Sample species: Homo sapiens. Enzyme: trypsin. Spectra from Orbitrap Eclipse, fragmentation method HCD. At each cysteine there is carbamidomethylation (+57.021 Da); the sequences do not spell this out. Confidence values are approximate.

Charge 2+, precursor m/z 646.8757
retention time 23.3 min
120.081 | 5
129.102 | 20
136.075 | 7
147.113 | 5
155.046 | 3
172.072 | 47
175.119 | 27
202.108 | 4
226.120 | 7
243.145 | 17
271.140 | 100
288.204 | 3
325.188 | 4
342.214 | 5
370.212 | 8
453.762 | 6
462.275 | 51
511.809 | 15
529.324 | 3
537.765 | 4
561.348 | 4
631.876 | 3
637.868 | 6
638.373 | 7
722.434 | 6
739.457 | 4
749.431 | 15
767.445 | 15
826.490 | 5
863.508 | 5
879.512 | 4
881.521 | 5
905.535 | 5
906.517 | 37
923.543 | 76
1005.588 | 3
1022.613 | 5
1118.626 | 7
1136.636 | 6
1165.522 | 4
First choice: GNVVPSPLPTRR (99%)
Modifications: none
Calculated monoisotopic mass: 1291.7361 Da
Precursor mass error: +0.6 ppm
Explained intensity: 79%
Cleavages seen: 7 of 11
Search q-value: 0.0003
Source protein: Calcium-regulated heat-stable protein 1 (CARHSP1, Q9Y2V2)
Species: Homo sapiens
Peak assignments: 271.140: b3; 923.543: y8; 462.275: y8++; 172.072: b2; 906.517: y8-NH3; 175.119: y1; 243.145: a3; 511.809: y9++; 370.212: b4; 1118.626: b11; 638.373: parent-H2O++ 13C; 722.434: y6-NH3; 637.868: parent-H2O++; 453.762: y8-NH3++; 905.535: y8-H2O; 342.214: a4; 826.490: y7; 1022.613: y9; 739.457: y6; 561.348: y10++; 155.046: b2-NH3; 529.324: y4; 1005.588: y9-NH3